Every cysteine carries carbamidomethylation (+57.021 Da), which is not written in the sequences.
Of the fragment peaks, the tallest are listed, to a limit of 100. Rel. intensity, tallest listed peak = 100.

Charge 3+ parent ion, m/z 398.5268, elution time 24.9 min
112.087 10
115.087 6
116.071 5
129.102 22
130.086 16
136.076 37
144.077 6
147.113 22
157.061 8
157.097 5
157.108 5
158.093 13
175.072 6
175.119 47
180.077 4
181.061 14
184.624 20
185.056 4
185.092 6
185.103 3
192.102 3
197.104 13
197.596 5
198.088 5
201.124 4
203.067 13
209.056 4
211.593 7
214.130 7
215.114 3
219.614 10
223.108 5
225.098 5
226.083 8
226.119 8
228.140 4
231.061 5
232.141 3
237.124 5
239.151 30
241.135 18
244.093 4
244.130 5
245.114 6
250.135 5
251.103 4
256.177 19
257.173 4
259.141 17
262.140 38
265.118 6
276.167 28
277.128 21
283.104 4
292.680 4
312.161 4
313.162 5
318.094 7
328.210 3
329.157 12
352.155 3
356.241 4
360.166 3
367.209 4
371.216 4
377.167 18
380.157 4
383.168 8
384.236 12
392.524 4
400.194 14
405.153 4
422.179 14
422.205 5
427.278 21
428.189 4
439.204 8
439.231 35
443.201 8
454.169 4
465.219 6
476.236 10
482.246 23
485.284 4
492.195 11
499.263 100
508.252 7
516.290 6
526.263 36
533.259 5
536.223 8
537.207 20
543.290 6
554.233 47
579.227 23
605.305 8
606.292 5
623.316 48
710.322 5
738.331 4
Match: QNGRDPSYTR (0.99)
PTMs: none; Elemental formula: C48H76N18O18; Matched intensity: 38%; Bonds covered: 7 of 9; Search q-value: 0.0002; Protein: Outer membrane protein, OMP85 family (HMPREF0397_1768, D5REY3); Position in protein: 640-649; Taxon: Fusobacterium nucleatum
Peak labels: [(112.087, "immonium R-NH3"), (136.076, "immonium Y"), (157.108, "y1-H2O"), (158.093, "y1-NH3"), (175.119, "y1"), (215.114, "a2"), (219.614, "b4-H2O++"), (225.098, "b2-H2O"), (226.083, "b2-NH3"), (259.141, "y2-NH3"), (276.167, "y2"), (277.128, "b5-H2O++"), (283.104, "b3-NH3"), (312.161, "y5++"), (329.157, "internal-GRD"), (392.524, "prec-H2O+++"), (422.205, "y3-NH3"), (439.204, "b4-NH3"), (439.231, "y3"), (443.201, "internal-NGRD"), (476.236, "y8++"), (508.252, "y4-H2O"), (526.263, "y4"), (533.259, "y9++"), (554.233, "b5-NH3"), (605.305, "y5-H2O"), (606.292, "y5-NH3"), (623.316, "y5")]

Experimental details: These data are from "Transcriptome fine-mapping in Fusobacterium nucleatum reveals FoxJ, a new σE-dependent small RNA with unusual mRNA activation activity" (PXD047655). Organism of origin: Fusobacterium nucleatum subsp. nucleatum ATCC 23726. Conditions of this sample: strain: ATCC 23726; material: cells; genome: NZ_CP028109.1. Protease for the digest: trypsin. Measured on Orbitrap Fusion (HCD).